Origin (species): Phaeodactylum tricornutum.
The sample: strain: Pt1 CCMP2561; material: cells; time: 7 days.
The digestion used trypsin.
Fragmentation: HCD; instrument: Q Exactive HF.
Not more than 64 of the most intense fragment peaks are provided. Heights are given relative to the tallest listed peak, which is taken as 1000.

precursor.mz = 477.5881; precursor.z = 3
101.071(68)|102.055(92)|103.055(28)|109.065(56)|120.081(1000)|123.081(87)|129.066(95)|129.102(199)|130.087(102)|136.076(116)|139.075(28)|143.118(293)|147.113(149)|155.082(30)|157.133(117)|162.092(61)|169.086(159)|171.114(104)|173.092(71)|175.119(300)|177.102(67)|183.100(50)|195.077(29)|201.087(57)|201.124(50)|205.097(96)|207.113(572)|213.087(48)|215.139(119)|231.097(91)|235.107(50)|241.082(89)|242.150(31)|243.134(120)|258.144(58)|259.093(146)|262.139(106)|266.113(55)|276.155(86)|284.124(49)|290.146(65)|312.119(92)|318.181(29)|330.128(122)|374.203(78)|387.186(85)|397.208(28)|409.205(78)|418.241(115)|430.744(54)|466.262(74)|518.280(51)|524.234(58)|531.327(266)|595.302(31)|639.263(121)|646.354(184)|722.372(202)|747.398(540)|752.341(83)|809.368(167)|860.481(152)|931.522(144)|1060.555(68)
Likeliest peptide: AGIEEAITDLKDR
Reliability: 0.99
Modified residues: none; Chemical formula: C60H103N17O23; Monoisotopic mass: 1429.7413 Da; Backbone bonds with an ion: 11 of 12; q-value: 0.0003; Protein's organism: Phaeodactylum tricornutum; Observed mass: 1429.742 Da; Stretches of unproven order: A1-G2
Matched peaks: {"101.071": "a2", "102.055": "Imm-E", "129.066": "b2", "175.119": "y1", "242.150": "b3", "290.146": "y2", "312.119": "EEA-H2O internal", "330.128": "EEA internal", "374.203": "y6++", "397.208": "y10+++", "418.241": "y3", "430.744": "y7++", "466.262": "y8++", "531.327": "y4", "595.302": "y10++", "646.354": "y5", "747.398": "y6", "860.481": "y7", "931.522": "y8", "1060.555": "y9"}